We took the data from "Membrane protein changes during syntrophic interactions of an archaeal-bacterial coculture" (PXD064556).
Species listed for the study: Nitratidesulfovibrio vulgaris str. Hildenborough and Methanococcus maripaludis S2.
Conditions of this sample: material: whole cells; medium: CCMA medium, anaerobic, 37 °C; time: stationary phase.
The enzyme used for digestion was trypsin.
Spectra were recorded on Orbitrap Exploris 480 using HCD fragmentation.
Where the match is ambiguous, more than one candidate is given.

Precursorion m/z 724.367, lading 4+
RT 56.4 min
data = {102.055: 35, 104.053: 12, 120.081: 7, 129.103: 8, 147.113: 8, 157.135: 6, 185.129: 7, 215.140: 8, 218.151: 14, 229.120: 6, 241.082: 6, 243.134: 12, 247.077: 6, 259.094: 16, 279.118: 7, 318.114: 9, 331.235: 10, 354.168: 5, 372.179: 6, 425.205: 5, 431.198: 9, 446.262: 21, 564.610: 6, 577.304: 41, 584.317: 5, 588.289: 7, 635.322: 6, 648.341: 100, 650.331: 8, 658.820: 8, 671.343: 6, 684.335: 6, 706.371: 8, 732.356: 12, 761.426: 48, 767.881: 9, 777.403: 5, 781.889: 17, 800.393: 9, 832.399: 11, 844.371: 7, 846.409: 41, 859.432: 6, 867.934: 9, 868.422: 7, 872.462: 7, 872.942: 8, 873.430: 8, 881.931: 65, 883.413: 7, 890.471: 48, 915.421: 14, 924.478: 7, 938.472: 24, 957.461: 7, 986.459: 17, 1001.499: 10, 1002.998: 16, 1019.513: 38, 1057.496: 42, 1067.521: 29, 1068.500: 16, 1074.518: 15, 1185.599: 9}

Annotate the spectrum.
147.113 is y1; 218.151 is y2; 331.235 is y3; 446.262 is y4; 577.304 is y5; 648.341 is y6; 761.426 is y7; 890.471 is y8; 1019.513 is y9; 584.317 is b6; 800.393 is b8; 915.421 is b9; 986.459 is b10; 1057.496 is b11; 1185.599 is b12; 658.820 is b13^2+; 732.356 is b14^2+; 781.889 is b15^2+; 846.409 is b16^2+; 564.610 is b16^3+; 881.931 is b17^2+; 588.289 is b17^3+; 938.472 is b18^2+; 1002.998 is b19^2+; 1067.521 is b20^2+; 129.103 is y1-18; 872.462 is y8-18; 1001.499 is y9-18; 157.135 is int AL-28; 185.129 is int AL; 215.140 is int LE-28; 229.120 is int VE; 241.082 is int EE-18; 243.134 is int LE; 247.077 is int MD; 259.094 is int EE; 279.118 is int MF; 318.114 is int AMD; 354.168 is int LEE-18; 372.179 is int LEE; 431.198 is int IAMD; 102.055 is imm(E); 104.053 is imm(M); 120.081 is imm(F)

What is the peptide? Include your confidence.
AGAERVSEDAAKMFVEALEEIAMDIAK, probability 99%